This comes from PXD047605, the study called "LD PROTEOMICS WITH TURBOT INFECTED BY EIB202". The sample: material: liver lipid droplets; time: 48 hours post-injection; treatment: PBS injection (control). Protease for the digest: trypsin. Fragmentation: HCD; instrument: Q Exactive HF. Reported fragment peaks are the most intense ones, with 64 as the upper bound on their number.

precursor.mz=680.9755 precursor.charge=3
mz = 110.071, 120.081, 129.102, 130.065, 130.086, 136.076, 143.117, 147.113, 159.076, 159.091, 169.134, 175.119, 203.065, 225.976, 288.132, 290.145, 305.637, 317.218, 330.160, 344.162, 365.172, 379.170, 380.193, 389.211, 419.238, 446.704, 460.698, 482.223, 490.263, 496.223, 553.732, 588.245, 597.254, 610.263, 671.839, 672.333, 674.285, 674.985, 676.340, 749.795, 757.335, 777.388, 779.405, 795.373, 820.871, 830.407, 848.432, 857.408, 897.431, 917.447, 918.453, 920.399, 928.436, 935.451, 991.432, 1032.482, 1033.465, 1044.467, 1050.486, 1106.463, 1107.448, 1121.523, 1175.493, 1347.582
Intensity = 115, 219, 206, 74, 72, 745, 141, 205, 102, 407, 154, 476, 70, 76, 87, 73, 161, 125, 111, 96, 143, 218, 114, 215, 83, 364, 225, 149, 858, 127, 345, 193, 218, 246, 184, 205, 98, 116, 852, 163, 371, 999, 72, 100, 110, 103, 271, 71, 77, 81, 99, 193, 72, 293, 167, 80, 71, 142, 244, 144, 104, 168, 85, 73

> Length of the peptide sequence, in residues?
Number of residues: 17.

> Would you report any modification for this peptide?
Yes; oxidation on M3.

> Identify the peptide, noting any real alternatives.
{"PVM(+15.99)HEFYADSATWTVDR": "95%"}

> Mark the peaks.
110.07 imm(H); 120.08 imm(F); 136.08 imm(Y); 159.08 SA internal; 159.09 imm(W); 169.13 a2; 175.12 y1; 203.07 DS internal; 288.13 TW internal; 290.15 y2; 305.64 b5²⁺; 330.16 y5-NH3²⁺; 344.16 b3; 379.17 b6²⁺; 380.19 y6-H2O²⁺; 389.21 y3; 460.70 b7²⁺; 490.26 y4; 496.22 b8²⁺; 553.73 b9²⁺; 588.25 b10-H2O²⁺; 597.25 b10²⁺; 610.26 b5; 674.29 b12-H2O²⁺; 676.34 y5; 757.34 b6; 777.39 y6; 830.41 y7-H2O; 848.43 y7; 917.45 y8-H2O; 920.40 b7; 935.45 y8; 991.43 b8; 1032.48 y9-H2O; 1033.47 y9-NH3; 1050.49 y9; 1106.46 b9; 1121.52 y10; 1175.49 b10-H2O; 1347.58 b12-H2O

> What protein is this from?
alpha-glucosidase (si, A0A8D3C296), residues 702 to 718; the same sequence is also encoded elsewhere (other genes: 2).

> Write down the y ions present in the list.
y1, y2, y3, y4, y5, y6, y7, y8, y9 and y10.

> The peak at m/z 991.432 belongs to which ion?
Peak m/z 991.432 -> b8: the first 8 residues (PVMHEFYA), charge 1+.

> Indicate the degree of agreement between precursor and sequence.
A theoretical m/z of 680.9755 puts the error at 0.0 ppm.